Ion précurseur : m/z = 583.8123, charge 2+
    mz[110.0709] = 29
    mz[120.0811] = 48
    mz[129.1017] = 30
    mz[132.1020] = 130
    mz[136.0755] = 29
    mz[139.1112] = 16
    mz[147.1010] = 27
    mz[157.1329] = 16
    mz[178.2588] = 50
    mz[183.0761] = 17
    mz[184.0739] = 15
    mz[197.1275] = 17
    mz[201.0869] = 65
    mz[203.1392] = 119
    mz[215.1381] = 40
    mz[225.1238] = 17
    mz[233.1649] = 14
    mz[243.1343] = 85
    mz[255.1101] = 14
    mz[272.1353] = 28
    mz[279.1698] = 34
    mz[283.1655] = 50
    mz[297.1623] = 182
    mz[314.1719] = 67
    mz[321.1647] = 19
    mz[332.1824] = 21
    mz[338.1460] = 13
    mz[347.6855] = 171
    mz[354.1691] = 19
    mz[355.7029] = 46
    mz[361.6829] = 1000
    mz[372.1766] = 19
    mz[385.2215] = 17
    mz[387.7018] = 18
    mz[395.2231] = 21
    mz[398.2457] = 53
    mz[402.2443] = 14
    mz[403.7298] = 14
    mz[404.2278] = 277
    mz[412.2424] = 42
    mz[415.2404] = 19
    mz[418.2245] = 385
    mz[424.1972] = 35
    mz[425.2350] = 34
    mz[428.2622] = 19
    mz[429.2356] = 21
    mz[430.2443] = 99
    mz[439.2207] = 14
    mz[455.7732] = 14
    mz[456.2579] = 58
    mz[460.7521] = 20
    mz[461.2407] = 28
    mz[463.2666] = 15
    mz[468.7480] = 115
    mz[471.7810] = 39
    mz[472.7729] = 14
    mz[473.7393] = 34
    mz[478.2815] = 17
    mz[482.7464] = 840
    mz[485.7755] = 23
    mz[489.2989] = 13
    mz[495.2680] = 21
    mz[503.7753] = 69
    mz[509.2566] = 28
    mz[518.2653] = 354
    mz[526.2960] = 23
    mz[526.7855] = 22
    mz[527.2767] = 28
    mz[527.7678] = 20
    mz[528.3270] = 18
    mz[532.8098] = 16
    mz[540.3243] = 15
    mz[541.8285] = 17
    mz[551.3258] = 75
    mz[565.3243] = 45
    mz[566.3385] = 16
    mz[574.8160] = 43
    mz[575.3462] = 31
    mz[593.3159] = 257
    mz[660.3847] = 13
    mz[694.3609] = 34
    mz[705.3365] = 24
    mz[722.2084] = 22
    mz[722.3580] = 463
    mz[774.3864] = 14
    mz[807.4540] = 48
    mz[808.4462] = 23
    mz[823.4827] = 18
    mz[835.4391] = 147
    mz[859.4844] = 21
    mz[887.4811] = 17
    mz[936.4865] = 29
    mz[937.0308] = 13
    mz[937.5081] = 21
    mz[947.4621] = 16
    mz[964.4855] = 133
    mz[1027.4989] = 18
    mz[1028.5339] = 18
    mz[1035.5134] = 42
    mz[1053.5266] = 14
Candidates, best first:
#1 DRLAHEIEAL | 99%
Modified residues: none
Formula: C50H83N15O17
Mass error: +0.8 ppm
From protein: Nardilysin (NRDC, O43847)
Position in protein: 1051-1060
Observed mass: 1165.610 Da
Order not fixed by the main ion series: none
Explained peaks: 132.10 y1, 203.14 y2, 332.18 y3, 526.30 y9 2+, 272.14 b2, 385.22 b3, 456.26 b4, 593.32 b5, 297.16 b5 2+, 722.36 b6, 361.68 b6 2+, 835.44 b7, 418.22 b7 2+, 964.49 b8, 482.75 b8 2+, 1035.51 b9, 518.27 b9 2+, 314.17 y3-H2O, 255.11 b2-NH3, 705.34 b6-NH3, 947.46 b8-NH3, 473.74 b8-H2O 2+, 509.26 b9-H2O 2+, 428.26 a4, 565.32 a5, 694.36 a6, 936.49 a8, 183.08 EA-H2O internal, 201.09 EA internal, 215.14 EI-CO internal, 225.12 EI-H2O internal, 243.13 EI internal, 338.15 AHE internal, 354.17 EIE-H2O internal, 372.18 EIE internal, 110.07 immonium H

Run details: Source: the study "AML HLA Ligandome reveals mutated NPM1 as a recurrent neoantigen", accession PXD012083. The material is from Homo sapiens. Sample conditions: clinical group: acute myeloid leukemia; extract: HLA-bound peptides (immunoprecipitation). Digestion enzyme: none used. For these spectra the fragmentation method was HCD.